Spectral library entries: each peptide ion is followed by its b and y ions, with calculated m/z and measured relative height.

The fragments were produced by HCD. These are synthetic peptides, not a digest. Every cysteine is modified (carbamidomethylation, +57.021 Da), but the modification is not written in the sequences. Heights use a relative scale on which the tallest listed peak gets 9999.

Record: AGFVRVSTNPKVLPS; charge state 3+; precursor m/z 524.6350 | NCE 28
[129.066:800] <b2>
[203.103:9999] <y2>
[266.156:100] <b5^2+>
[276.134:500] <b3>
[315.690:100] <b6^2+>
[316.187:600] <y3>
[320.705:900] <y6^2+>
[359.206:200] <b7^2+>
[466.751:300] <b9^2+>
[515.277:600] <b10^2+>
[531.304:400] <b5>
[543.350:100] <y5>
[579.325:1100] <b11^2+>
[599.351:400] <y11^2+>
[628.859:5400] <b12^2+>
[630.372:500] <b6>
[640.403:2099] <y6>
[648.885:1200] <y12^2+>
[685.401:8500] <b13^2+>
[717.404:600] <b7>
[722.420:1000] <y13^2+>
[750.930:1500] <y14^2+>
[754.446:200] <y7>
[818.452:900] <b8>
[932.495:2500] <b9>

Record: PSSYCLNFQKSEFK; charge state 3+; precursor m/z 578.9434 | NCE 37
[147.113:6000] <y1>
[185.092:4099] <b2>
[272.124:1700] <b3>
[294.181:9999] <y2>
[423.224:500] <y3>
[435.187:1899] <b4>
[457.243:300] <y7^2+>
[510.256:7900] <y4>
[514.264:800] <y8^2+>
[570.806:300] <y9^2+>
[595.218:3401] <b5>
[638.351:6298] <y5>
[650.821:1500] <y10^2+>
[708.302:500] <b6>
[732.353:1600] <y11^2+>
[766.409:3200] <y6>
[775.869:800] <y12^2+>
[819.385:400] <y13^2+>
[822.345:900] <b7>
[913.478:5000] <y7>
[1027.521:5800] <y8>
[1140.605:3601] <y9>
[1300.635:1800] <y10>

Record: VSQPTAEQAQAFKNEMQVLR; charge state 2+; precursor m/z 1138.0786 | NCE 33
[175.119:2500] <y1>
[288.203:700] <y2>
[315.166:500] <b3>
[515.330:600] <y4>
[646.370:1899] <y5>
[713.346:700] <b7>
[775.413:700] <y6>
[889.456:3701] <y7>
[912.442:400] <b9>
[980.999:9999] <y17^2+>
[1017.551:1999] <y8>
[1040.501:500] <b10>
[1088.544:700] <y19^2+>
[1164.619:4099] <y9>
[1235.656:3401] <y10>
[1363.715:2300] <y11>
[1434.752:2600] <y12>
[1562.811:500] <y13>

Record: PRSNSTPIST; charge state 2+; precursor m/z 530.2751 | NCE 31
[120.066:2800] <y1>
[207.098:4499] <y2>
[254.161:400] <b2>
[322.162:1200] <b6^2+>
[370.688:4199] <b7^2+>
[417.234:1500] <y4>
[427.230:300] <b8^2+>
[455.236:400] <b4>
[470.746:400] <b9^2+>
[542.268:800] <b5>
[643.316:9999] <b6>
[740.369:400] <b7>
[853.453:8100] <b8>
[940.485:700] <b9>

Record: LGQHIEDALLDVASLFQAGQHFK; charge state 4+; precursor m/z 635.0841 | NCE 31
[147.113:1800] <y1>
[171.113:800] <b2>
[294.181:1400] <y2>
[299.171:200] <b3>
[344.182:200] <y6^2+>
[397.196:1000] <b7^2+>
[431.240:1600] <y3>
[432.714:1700] <b8^2+>
[436.230:900] <b4>
[481.746:1500] <y8^2+>
[489.256:900] <b9^2+>
[538.288:1000] <y9^2+>
[545.798:300] <b10^2+>
[549.314:1100] <b5>
[559.299:500] <y4>
[581.804:2800] <y10^2+>
[603.312:1800] <b11^2+>
[616.320:3100] <y5>
[617.322:5800] <y11^2+>
[652.846:400] <b12^2+>
[666.857:2700] <y12^2+>
[678.357:800] <b6>
[687.357:3899] <y6>
[688.364:1200] <b13^2+>
[724.370:5698] <y13^2+>
[780.912:3000] <y14^2+>
[788.422:200] <b15^2+>
[793.384:1400] <b7>
[808.748:200] <y22^3+>
[815.416:2800] <y7>
[837.454:700] <y15^2+>
[864.421:9999] <b8>
[872.973:100] <y16^2+>
[961.505:200] <b18^2+>
[962.484:4899] <y8>
[977.505:6298] <b9>
[1075.568:1400] <y9>
[1090.589:400] <b10>
[1162.600:1999] <y10>
[1205.616:900] <b11>
[1233.637:1100] <y11>

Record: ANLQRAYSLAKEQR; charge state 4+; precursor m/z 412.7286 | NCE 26
[175.119:400] <y1>
[186.087:1700] <b2>
[280.661:600] <y4^2+>
[292.169:100] <b5^2+>
[299.171:400] <b3>
[303.178:1400] <y2>
[316.180:1200] <y5^2+>
[372.722:800] <y6^2+>
[407.895:1899] <y10^3+>
[409.219:100] <b7^2+>
[416.238:2099] <y7^2+>
[432.220:1700] <y3>
[450.581:3899] <y11^3+>
[488.276:9999] <y12^3+>
[491.932:1300] <b13^3+>
[497.769:900] <y8^2+>
[509.277:200] <b9^2+>
[526.290:6298] <y13^3+>
[533.288:400] <y9^2+>
[560.315:1800] <y4>
[583.331:100] <b5>
[611.339:200] <y10^2+>
[631.352:1899] <y5>
[654.368:100] <b6>
[675.368:500] <y11^2+>
[744.436:400] <y6>
[831.468:200] <y7>
[1017.548:100] <b9>

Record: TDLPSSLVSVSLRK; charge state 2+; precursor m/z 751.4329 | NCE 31
[147.113:200] <y1>
[217.082:2300] <b2>
[303.214:200] <y2>
[330.166:1000] <b3>
[427.219:200] <b4>
[494.811:300] <y9^2+>
[503.330:1100] <y4>
[538.327:200] <y10^2+>
[586.854:9999] <y11^2+>
[601.283:200] <b6>
[602.398:600] <y5>
[643.396:3200] <y12^2+>
[689.430:3100] <y6>
[714.367:200] <b7>
[788.499:3100] <y7>
[813.435:300] <b8>
[901.583:1100] <y8>
[988.615:1200] <y9>
[1075.647:1800] <y10>
[1172.700:6401] <y11>
[1285.784:200] <y12>

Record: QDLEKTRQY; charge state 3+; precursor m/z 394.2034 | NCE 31
[182.081:5292] <y1>
[244.093:392] <b2>
[310.140:392] <y2>
[348.195:3921] <y5^2+>
[357.177:392] <b3>
[412.717:2549] <y6^2+>
[436.235:1568] <b7^2+>
[466.241:3137] <y3>
[469.259:3137] <y7^2+>
[500.265:1568] <b8^2+>
[526.772:2942] <y8^2+>
[567.289:9999] <y4>
[695.383:4509] <y5>
[824.426:2353] <y6>

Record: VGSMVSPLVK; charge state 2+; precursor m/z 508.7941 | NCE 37
[147.113:1899] <y1>
[157.097:5497] <b2>
[244.129:3999] <b3>
[246.181:3701] <y2>
[359.265:700] <y3>
[375.170:700] <b4>
[456.318:9999] <y4>
[543.350:7900] <y5>
[642.419:6899] <y6>
[658.323:200] <b7>
[771.407:400] <b8>
[773.459:2199] <y7>
[860.491:2099] <y8>
[917.512:5698] <y9>

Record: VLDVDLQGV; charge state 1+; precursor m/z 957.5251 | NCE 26
[118.086:200] <y1>
[213.160:1400] <b2>
[303.166:2700] <y3>
[328.187:6601] <b3>
[416.250:1700] <y4>
[427.255:2800] <b4>
[531.277:1300] <y5>
[542.282:9999] <b5>
[630.346:800] <y6>
[655.366:7402] <b6>
[745.373:400] <y7>
[783.425:6098] <b7>
[840.446:2400] <b8>
[858.457:200] <y8>

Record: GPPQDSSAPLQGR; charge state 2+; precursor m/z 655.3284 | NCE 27
[155.081:3730] <b2>
[232.140:746] <y2>
[252.134:597] <b3>
[360.199:298] <y3>
[380.193:746] <b4>
[495.220:1045] <b5>
[570.336:3283] <y5>
[578.291:3730] <y11^2+>
[582.252:448] <b6>
[626.818:2685] <y12^2+>
[641.373:1343] <y6>
[669.284:298] <b7>
[728.405:1493] <y7>
[740.321:895] <b8>
[815.437:2536] <y8>
[930.464:2685] <y9>
[1058.522:1343] <y10>
[1078.516:298] <b11>
[1155.575:9999] <y11>

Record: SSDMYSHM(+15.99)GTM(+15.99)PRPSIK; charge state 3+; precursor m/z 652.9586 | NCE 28
[147.113:4582] <y1>
[175.071:3020] <b2>
[290.098:7914] <b3>
[421.139:2605] <b4>
[501.774:1146] <y9^2+>
[575.291:2084] <y10^2+>
[643.821:8227] <y11^2+>
[687.337:8959] <y12^2+>
[697.436:1146] <y6>
[768.869:9999] <y13^2+>
[808.293:729] <b7>
[834.389:5102] <y14^2+>
[849.339:2291] <b15^2+>
[891.902:7914] <y15^2+>
[905.881:4687] <b16^2+>
[935.418:1979] <y16^2+>

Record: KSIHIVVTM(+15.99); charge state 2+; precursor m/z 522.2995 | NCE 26
[166.053:7797] <y1>
[267.101:9999] <y2>
[329.218:600] <b3>
[339.719:300] <b6^2+>
[366.169:2900] <y3>
[389.253:600] <b7^2+>
[439.777:1000] <b8^2+>
[465.238:2300] <y4>
[466.277:1500] <b4>
[578.322:700] <y5>
[579.361:3401] <b5>
[678.430:4099] <b6>
[715.381:800] <y6>
[777.498:7402] <b7>
[828.465:300] <y7>
[878.546:3798] <b8>
[915.497:600] <y8>

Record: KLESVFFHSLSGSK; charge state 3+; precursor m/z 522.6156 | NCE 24
[147.113:1341] <y1>
[234.145:366] <y2>
[242.186:1219] <b2>
[291.166:488] <y3>
[358.190:4877] <y7^2+>
[371.229:488] <b3>
[378.198:1219] <y4>
[431.725:1586] <y8^2+>
[458.261:244] <b4>
[491.282:1464] <y5>
[494.766:3537] <b8^2+>
[505.259:1830] <y9^2+>
[538.282:1586] <b9^2+>
[554.793:732] <y10^2+>
[557.329:1219] <b5>
[578.314:6217] <y6>
[594.824:366] <b10^2+>
[598.309:2927] <y11^2+>
[638.340:244] <b11^2+>
[662.830:7438] <y12^2+>
[666.851:366] <b12^2+>
[704.398:1464] <b6>
[710.367:1708] <b13^2+>
[715.373:2439] <y7>
[719.372:9999] <y13^2+>
[851.466:1830] <b7>
[862.442:854] <y8>
[1009.510:732] <y9>
[1195.611:244] <y11>